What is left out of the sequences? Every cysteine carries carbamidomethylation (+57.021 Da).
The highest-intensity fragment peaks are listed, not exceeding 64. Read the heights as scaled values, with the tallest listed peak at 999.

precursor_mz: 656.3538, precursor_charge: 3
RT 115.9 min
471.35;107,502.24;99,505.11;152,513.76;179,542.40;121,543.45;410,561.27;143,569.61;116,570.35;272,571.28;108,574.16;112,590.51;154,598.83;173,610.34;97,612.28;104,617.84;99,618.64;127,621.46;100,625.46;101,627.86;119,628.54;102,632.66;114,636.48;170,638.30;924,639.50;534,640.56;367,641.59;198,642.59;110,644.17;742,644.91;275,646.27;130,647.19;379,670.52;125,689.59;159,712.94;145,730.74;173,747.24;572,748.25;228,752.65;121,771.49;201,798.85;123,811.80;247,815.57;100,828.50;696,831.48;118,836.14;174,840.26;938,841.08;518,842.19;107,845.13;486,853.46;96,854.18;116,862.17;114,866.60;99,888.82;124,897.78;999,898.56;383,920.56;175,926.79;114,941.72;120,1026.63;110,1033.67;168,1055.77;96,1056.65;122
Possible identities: {"QK[+8.0142]LQELYDLGIDPFGSK[+8.0142]": "75%"}
Annotation: y9²⁺ at 471.35, b8²⁺ at 513.76, y5 at 543.45, b9²⁺ at 570.35, b10²⁺ at 598.83, y11²⁺ at 610.34, b12²⁺ at 712.94, y7 at 771.49, y8 at 828.50, y9 at 941.72, b8 at 1026.63, y10 at 1056.65

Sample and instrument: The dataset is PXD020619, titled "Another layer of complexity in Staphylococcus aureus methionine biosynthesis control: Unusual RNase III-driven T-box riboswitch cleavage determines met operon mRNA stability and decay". Biological source: Staphylococcus aureus subsp. aureus str. Newman. The digestion used trypsin. Spectra were acquired by CID fragmentation. Fragment masses are of low resolution, good to about 0.5 m/z.